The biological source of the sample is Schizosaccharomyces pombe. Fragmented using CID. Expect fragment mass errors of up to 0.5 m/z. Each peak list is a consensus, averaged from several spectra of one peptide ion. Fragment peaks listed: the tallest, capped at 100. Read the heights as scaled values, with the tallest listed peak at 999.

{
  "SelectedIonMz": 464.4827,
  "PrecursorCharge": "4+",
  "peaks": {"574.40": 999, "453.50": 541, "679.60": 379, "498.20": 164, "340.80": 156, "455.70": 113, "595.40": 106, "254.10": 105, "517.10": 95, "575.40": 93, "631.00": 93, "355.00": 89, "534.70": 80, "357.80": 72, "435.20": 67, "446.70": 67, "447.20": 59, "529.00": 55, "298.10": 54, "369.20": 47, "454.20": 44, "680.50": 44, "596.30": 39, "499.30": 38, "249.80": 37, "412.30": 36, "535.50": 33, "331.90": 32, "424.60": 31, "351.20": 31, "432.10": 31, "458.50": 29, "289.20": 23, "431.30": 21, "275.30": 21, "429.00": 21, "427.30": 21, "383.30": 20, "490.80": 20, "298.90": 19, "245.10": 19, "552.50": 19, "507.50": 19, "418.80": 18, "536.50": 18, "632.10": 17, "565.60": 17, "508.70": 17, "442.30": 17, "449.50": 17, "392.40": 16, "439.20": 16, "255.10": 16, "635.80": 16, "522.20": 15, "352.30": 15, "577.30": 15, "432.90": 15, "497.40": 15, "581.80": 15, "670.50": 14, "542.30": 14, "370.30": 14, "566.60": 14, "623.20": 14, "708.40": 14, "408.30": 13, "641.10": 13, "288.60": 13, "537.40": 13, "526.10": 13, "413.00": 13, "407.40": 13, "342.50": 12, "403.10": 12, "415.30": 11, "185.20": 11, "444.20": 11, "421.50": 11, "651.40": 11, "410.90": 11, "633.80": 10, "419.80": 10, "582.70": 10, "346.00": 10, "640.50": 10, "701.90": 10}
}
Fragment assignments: {"y8 2+": 517.10, "y9 2+ +D": 574.40, "y10 2+ +I": 631.00, "y11 2+ +P": 679.60, "y11 3+": 453.50, "y13 3+ +DE": 534.70, "b2 +RP": 254.10, "b3 +D": 369.20, "b4 +E": 498.20, "b5 +P": 595.40, "b6 2+ +I": 355.00, "b7 2+ +D": 412.30, "b3-H2O": 351.20, "b3 isotope": 370.30, "b4 isotope": 499.30, "b5 isotope": 596.30}
Leading candidate: RPDEPIDLHM[Oxidation]VEIM[Oxidation]K, firm, 99%
Bond coverage: 6 of 14
Taxon: Schizosaccharomyces pombe